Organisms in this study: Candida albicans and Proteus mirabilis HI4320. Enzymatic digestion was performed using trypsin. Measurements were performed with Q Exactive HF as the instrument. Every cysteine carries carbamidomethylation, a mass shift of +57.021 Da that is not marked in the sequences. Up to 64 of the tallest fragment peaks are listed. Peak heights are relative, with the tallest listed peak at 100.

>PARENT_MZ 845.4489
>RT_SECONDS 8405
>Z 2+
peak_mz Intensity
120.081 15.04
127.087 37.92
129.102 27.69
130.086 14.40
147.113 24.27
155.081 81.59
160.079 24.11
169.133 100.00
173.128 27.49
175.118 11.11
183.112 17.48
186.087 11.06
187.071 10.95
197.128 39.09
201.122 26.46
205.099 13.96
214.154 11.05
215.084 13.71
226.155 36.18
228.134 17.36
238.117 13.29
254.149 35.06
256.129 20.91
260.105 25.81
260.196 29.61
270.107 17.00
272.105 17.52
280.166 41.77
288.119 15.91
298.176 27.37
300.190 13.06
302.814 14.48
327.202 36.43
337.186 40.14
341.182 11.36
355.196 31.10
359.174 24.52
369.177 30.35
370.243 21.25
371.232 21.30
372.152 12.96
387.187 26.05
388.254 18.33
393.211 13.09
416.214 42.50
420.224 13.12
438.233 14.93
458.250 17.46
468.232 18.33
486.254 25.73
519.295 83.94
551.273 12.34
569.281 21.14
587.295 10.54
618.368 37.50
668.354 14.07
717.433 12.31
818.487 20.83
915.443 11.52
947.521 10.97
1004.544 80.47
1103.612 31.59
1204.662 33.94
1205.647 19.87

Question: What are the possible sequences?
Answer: MTGPVTVGETVVMQIK
Confidence: very high, 99%
Next best: -

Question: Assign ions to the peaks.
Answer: 129.102 y1-H2O | 130.086 y1-NH3 | 147.113 y1 | 205.099 a2 | 215.084 b2-H2O | 238.117 internal TGP-H2O | 254.149 internal GPV | 256.129 internal TGP | 260.196 y2 | 270.107 internal GET-H2O | 272.105 b3-H2O | 280.166 internal PVT-H2O | 288.119 internal GET | 298.176 internal PVT | 300.190 internal VTV | 355.196 internal TGPV | 359.174 internal VMQ | 370.243 y3-H2O | 371.232 y3-NH3 | 387.187 internal TVGE | 388.254 y3 | 468.232 b5-H2O | 519.295 y4 | 569.281 b6-H2O | 618.368 y5 | 717.433 y6 | 818.487 y7 | 947.521 y8 | 1004.544 y9 | 1103.612 y10 | 1204.662 y11